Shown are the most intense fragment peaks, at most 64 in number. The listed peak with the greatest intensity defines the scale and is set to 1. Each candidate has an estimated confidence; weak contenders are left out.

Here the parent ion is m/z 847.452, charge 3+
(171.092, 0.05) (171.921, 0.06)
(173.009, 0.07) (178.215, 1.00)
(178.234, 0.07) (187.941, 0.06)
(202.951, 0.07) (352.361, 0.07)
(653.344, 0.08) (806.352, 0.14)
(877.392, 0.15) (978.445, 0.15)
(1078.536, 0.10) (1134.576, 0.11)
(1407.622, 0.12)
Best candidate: IK[GG]ERPALNAQGGIYVINPEMGR - possible, 60%
What each peak is:
(171.092, 0.05) [none] (171.921, 0.06) [none]
(173.009, 0.07) [none] (178.215, 1.00) [none]
(178.234, 0.07) [none] (187.941, 0.06) [none]
(202.951, 0.07) [none] (352.361, 0.07) [none]
(653.344, 0.08) [y(12)++] (806.352, 0.14) [none]
(877.392, 0.15) [none] (978.445, 0.15) [none]
(1078.536, 0.10) [y(9)] (1134.576, 0.11) [none]
(1407.622, 0.12) [none]

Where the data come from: The sample is from Homo sapiens. The sample was digested using trypsin. Spectra from Orbitrap Fusion Lumos, fragmentation method HCD.